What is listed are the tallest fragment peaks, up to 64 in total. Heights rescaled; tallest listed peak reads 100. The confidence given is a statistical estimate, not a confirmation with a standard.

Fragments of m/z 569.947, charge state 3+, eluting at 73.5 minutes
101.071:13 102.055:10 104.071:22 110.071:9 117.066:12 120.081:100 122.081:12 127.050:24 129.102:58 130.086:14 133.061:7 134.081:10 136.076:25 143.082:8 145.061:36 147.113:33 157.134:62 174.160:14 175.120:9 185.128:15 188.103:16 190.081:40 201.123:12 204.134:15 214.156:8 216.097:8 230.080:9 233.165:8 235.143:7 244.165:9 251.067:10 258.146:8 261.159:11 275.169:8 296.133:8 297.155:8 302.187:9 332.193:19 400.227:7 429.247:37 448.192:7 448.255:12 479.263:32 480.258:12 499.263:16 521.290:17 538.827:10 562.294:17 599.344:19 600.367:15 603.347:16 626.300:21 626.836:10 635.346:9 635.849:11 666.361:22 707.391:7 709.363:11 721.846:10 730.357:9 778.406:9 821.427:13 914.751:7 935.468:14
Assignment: AITH[+57.0215]LNNNFM[+15.9949]FGQK 65%; [+57.0215]-AITHLNNNFM[+15.9949]FGQK 10%
Peaks accounted for (best match):
147.113	y1
275.169	y2
332.193	y3
479.263	y4
626.300	y5
185.128	b2
480.258	b4
707.391	b6
821.427	b7
935.468	b8
129.102	y1-H2O
130.086	y1-NH3
258.146	y2-NH3
709.363	y6-CH4SO
157.134	a2
101.071	imm. Q
110.071	imm. H
120.081	imm. F

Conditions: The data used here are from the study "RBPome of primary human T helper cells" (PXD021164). The sample was obtained from Homo sapiens. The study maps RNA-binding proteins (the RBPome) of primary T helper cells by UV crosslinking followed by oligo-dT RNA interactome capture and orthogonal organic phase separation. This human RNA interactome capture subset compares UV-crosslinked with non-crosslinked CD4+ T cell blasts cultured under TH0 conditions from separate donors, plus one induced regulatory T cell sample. The sample: material: induced regulatory CD4+ T cells; treatment: UV crosslinking; extract: oligo-dT RNA interactome capture eluate, RNase treated. Proteins were subjected to digestion with trypsin. Fragmentation: HCD; instrument: Q Exactive HF.